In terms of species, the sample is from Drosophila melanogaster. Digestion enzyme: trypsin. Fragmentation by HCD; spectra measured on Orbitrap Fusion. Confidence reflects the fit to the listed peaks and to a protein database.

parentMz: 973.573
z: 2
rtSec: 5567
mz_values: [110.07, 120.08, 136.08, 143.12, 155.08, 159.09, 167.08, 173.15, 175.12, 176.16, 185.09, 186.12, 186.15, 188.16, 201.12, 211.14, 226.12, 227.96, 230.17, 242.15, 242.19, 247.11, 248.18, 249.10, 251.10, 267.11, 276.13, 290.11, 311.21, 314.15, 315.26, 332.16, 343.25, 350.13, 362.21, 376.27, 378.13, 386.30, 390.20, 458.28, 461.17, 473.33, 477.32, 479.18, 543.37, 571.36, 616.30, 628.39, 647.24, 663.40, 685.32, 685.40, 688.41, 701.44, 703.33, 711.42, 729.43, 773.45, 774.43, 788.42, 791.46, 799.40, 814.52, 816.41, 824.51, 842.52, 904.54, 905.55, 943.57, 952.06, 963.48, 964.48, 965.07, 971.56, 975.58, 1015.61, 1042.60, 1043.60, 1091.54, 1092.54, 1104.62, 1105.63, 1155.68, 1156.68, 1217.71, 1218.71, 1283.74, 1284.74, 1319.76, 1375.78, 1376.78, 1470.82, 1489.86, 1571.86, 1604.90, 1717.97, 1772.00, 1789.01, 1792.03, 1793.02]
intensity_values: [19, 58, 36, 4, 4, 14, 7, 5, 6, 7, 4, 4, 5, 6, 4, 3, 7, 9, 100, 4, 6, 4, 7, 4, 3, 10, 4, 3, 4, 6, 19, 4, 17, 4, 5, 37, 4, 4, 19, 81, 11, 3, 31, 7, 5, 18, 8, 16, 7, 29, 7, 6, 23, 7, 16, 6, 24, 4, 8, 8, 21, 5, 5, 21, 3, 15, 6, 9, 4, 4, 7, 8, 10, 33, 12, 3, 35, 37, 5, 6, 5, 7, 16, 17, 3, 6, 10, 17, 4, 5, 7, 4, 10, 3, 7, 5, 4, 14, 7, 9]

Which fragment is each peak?
376.27 (y1 +K(tmt)); 477.32 (y2 +T); 663.40 (y3 +W); 791.46 (y4 +Q); 904.54 (y5 +I); 975.58 (y6 +A); 1104.62 (y7 +E); 1217.71 (y8 +L); 1375.78 (y10 +GT); 343.25 (b1 +(tmt)-L); 458.28 (b2 +D); 571.36 (b3 +L); 628.39 (b4 +G); 729.43 (b5 +T); 842.52 (b6 +L); 971.56 (b7 +E); 1042.60 (b8 +A); 1155.68 (b9 +I); 1283.74 (b10 +Q); 773.45 (y4-H2O); 774.43 (y4-NH3); 711.42 (b5-H2O); 824.51 (b6-H2O); 315.26 (a1); 543.37 (a3); 701.44 (a5); 814.52 (a6); 943.57 (a7); 242.15 (internal IQ); 159.09 (Imm-W); 230.17 (whole tag); 1043.60 (b8 M+1); 1105.63 (y7 M+1); 1156.68 (b9 M+1); 1376.78 (y10 M+1)

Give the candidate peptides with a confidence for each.
(tmt)-LDLGTLEAIQWTK(tmt) (confidence 0.99)